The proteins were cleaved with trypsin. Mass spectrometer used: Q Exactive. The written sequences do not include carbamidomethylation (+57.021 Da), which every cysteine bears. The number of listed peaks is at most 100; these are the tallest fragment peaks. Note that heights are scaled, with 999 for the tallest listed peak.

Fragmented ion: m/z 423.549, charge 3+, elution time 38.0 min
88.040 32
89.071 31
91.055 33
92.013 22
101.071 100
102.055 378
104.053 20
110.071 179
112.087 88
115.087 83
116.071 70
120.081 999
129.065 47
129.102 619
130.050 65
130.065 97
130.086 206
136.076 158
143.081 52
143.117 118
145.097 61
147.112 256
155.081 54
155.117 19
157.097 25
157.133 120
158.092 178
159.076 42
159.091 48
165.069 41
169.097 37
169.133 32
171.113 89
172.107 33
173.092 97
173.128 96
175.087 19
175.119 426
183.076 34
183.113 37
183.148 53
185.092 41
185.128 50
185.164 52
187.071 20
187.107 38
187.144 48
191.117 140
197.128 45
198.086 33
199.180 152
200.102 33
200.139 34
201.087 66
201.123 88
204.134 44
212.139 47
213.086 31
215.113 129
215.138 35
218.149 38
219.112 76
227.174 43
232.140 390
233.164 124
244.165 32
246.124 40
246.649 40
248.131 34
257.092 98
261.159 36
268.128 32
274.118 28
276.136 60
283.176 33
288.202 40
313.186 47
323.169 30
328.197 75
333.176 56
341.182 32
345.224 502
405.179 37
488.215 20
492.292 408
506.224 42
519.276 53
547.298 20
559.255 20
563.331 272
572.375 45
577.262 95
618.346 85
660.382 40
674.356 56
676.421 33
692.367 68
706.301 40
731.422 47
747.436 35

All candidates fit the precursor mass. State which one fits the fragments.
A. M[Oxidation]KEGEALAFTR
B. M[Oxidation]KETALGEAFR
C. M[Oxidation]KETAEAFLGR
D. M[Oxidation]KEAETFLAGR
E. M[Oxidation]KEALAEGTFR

C, i.e. M[Oxidation]KETAEAFLGR. Matched b and y ions per candidate: 3 for A, 6 for B, 12 for C, 6 for D and 3 for E.

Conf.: 98%
Peak assignments: imm(F) at 120.08, y3 at 345.22, y1 at 175.12, y4 at 492.29, y2 at 232.14, imm(E) at 102.06, y5 at 563.33, y1-NH3 at 158.09, int(AF-CO) at 191.12, y2-NH3 at 215.11, int(FL-CO) at 233.16, int(LG-CO) at 143.12, int(TA) at 173.09, b5 at 577.26, int(LG) at 171.11, imm(R-NH3) at 112.09, int(AF) at 219.11, y3-NH3 at 328.20, y6 at 692.37, int(AE) at 201.09, int(TA-CO) at 145.10, b2 at 276.14, y6-H2O at 674.36, int(TA-H2O) at 155.08, b2-CH4SO at 212.14, b4 at 506.22, y4++ at 246.65, b6 at 706.30, b3 at 405.18, int(FL) at 261.16, int(AE-H2O) at 183.08, b3-CH4SO at 341.18, imm(M) at 104.05, b5-H2O at 559.26, b4-H2O at 488.22